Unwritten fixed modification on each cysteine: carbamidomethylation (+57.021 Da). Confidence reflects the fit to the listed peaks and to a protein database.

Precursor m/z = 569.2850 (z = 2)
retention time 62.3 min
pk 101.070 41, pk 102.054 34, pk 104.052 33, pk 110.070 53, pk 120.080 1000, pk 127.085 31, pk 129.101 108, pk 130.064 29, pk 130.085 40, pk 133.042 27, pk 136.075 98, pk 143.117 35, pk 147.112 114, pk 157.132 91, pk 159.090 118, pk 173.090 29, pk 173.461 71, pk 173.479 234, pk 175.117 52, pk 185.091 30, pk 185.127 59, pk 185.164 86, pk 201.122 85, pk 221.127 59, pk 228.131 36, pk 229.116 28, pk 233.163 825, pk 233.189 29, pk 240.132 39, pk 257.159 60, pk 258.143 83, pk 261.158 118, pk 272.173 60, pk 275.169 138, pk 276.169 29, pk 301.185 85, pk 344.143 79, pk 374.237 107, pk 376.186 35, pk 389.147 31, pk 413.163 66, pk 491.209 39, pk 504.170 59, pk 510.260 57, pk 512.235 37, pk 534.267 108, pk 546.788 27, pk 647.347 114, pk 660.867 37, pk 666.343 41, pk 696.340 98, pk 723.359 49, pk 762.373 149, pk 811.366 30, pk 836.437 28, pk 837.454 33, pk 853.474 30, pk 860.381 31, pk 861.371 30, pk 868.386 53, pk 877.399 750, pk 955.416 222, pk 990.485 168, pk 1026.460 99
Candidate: FLDDLCVQK
Assignment confidence: high
Precursor error: +1.6 ppm | Explained intensity: 65% | Residues whose order the peaks leave open: none
Peak annotations: 147.112 y1 +K | 275.169 y2 +Q | 374.237 y3 +V | 534.267 y4 +C | 647.347 y5 +L | 762.373 y6 +D | 877.399 y7 +D | 990.485 y8 +L | 261.158 b2 +FL | 376.186 b3 +D | 491.209 b4 +D | 129.101 y1-H2O | 130.085 y1-NH3 | 257.159 y2-H2O | 258.143 y2-NH3 | 860.381 y7-NH3 | 233.163 a2 | 201.122 int. LD-CO | 228.131 int. VQ | 229.116 int. LD | 344.143 int. LDD | 389.147 int. DLC | 504.170 int. DDLC | 101.070 immonium Q | 120.080 immonium F | 133.042 immonium C(cam)
Apparently also in the isolation window: LASGDWFTSR (2+), giving 175.117 y1 | 185.127 b2 | 510.260 y4 | 696.340 y5 | 811.366 y6 | 868.386 y7 | 955.416 y8 | 1026.460 y9

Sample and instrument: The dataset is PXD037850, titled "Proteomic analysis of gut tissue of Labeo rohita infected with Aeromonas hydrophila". The material is from Labeo rohita. Sample conditions: material: intestine tissue; treatment: vehicle (PBS injection); time: 48 hours post infection. Digestion enzyme: trypsin. Which instrument and fragmentation? Orbitrap Fusion and HCD.